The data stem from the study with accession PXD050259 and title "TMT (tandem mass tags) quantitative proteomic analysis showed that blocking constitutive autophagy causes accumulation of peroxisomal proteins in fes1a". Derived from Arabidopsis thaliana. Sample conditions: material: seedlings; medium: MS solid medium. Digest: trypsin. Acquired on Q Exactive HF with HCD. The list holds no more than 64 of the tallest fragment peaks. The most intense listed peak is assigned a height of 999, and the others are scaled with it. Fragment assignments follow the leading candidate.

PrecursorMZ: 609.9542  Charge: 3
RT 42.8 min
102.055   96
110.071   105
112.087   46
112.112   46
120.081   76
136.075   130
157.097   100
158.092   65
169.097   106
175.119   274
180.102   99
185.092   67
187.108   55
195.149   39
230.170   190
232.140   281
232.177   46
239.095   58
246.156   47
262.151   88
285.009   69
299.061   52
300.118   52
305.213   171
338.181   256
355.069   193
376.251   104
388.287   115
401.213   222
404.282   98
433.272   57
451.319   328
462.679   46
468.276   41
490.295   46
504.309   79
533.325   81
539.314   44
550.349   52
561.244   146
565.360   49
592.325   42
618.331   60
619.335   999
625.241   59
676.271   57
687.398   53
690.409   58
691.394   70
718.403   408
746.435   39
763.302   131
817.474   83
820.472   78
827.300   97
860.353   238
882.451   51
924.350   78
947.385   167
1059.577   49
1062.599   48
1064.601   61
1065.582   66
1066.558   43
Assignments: y_1 +R (175.119); y_2 +G (232.140); y_5 +MM[+15.9949]D (625.241); y_7 +SD (827.300); y_8 +P (924.350); y_8^2+ (462.679); b_1 +[+304.2071]-A (376.251); b_2 +G (433.272); b_3 +A (504.309); b_4 +D (619.335); b_5 +V (718.403); b_6 +V (817.474); y_1-17 (158.092); y_5-64 (561.244); y_6-64 (676.271); y_7-64 (763.302); y_8-64 (860.353); y_9-64 (947.385); a_5 (690.409); int. PSD (300.118); R-17 immonium (112.087); tag ion (305.213)
Match: [+304.2071]-AGADVVSPSDMM[+15.9949]DGR (0.55) or [+304.2071]-AGADVVSPSDM[+15.9949]MDGR (0.45)
The fragments leave the site open.
Neutral mass: 1826.841 Da